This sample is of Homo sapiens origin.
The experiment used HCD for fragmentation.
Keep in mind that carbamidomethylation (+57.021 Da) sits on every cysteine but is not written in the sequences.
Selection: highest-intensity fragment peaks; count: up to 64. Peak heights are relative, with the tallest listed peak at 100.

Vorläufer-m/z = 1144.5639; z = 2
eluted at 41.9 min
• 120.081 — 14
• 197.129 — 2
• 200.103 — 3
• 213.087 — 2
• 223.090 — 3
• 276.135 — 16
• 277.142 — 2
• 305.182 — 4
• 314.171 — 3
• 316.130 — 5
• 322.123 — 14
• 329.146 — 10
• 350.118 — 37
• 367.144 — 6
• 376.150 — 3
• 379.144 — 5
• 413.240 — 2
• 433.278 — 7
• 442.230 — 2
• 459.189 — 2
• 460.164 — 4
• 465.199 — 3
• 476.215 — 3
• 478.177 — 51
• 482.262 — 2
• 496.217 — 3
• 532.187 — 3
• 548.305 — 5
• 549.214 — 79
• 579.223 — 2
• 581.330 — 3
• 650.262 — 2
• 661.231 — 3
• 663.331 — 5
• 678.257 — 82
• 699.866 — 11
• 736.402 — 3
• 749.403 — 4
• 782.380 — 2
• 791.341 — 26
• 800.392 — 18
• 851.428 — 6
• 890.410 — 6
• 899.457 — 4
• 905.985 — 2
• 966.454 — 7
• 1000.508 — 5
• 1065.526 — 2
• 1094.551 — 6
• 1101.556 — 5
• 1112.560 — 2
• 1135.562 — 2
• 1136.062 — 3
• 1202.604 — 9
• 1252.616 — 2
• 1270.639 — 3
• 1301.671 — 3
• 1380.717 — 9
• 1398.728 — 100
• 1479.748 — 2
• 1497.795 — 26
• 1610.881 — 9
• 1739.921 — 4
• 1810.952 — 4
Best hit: [Acetyl]-CFQAEIVPVTTTVHDDKGTK
ID confidence: almost certain, 99%
Mods: acetylation on the N-terminus; Chemical formula: C99H158N26O34S; Calculated monoisotopic mass: 2287.1154 Da; Bond coverage: 16 of 19; Protein match: 3-ketoacyl-CoA thiolase, peroxisomal (ACAA1, P09110); Species: Homo sapiens; Observed mass: 2287.113 Da; Order not shown by the fragments: C1-F2, G18-K20
Peak assignments: 1398.728 is y13, 678.257 is b5, 549.214 is b4, 478.177 is b3, 350.118 is b2, 791.341 is b6, 1497.795 is y14, 800.392 is y7, 276.135 is FQ internal, 322.123 is a2, 120.081 is immonium F, 699.866 is y13++, 329.146 is QAE internal, 1202.604 is y11, 1610.881 is y15, 1380.717 is y13-H2O, 433.278 is y4, 890.410 is b7, 548.305 is y5, 663.331 is y6, 1101.556 is y10, 1000.508 is y9, 899.457 is y8, 1739.921 is y16, 305.182 is y3, 749.403 is y14++, 1810.952 is y17, 460.164 is b3-H2O, 1136.062 is parent-NH3++, 661.231 is b5-NH3, 314.171 is AEI internal, 200.103 is QA internal, 476.215 is FQAE internal, 532.187 is b4-NH3, 1301.671 is y12, 496.217 is HDDK internal, 442.230 is QAEI internal, 1135.562 is parent-H2O++, 650.262 is a5, 782.380 is y7-H2O, 905.985 is y17++, 197.129 is VP internal, 413.240 is AEIV internal